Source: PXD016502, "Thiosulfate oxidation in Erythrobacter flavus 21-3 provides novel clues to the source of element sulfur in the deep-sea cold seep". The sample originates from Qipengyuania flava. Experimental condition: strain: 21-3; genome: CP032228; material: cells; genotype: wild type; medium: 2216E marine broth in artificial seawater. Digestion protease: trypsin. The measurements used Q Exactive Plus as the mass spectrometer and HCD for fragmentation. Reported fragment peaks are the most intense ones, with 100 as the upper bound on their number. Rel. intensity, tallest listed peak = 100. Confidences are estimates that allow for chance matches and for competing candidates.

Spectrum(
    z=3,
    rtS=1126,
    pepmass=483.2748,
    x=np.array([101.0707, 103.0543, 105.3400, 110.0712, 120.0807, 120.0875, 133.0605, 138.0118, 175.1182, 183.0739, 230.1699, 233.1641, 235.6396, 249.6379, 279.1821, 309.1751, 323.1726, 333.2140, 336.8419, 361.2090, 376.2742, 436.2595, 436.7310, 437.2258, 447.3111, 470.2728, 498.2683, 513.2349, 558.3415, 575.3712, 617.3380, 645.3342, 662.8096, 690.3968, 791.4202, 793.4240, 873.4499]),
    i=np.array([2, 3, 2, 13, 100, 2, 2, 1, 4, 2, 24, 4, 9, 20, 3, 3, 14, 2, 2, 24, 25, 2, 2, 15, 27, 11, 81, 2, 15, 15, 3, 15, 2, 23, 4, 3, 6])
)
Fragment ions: Q immonium at 101.0707 | H immonium at 110.0712 | F immonium at 120.0807 | cleaved tag at 230.1699 | b2++ at 249.6379 | b3++ at 323.1726 | a1 at 333.2140 | b1 at 361.2090 | y1 at 376.2742 | b5++ at 437.2258 | y2 at 447.3111 | a2 at 470.2728 | b2 at 498.2683 | y3-NH3 at 558.3415 | y3 at 575.3712 | a3 at 617.3380 | b3 at 645.3342 | y4 at 690.3968 | b5 at 873.4499
Possible identities:
  [TMT6plex]-MHFLDQAK[TMT6plex]	very high
Modified residues: a TMT 6/10/11-plex tag on the N-terminus and a TMT 6/10/11-plex tag on K8 | Bond coverage: 7 of 7 | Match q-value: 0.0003 | Source protein: GTPase Obg (obg, A0A3T1CKJ9) | Location: 1-8 | Organism: Qipengyuania flava | Neutral mass: 1446.803 Da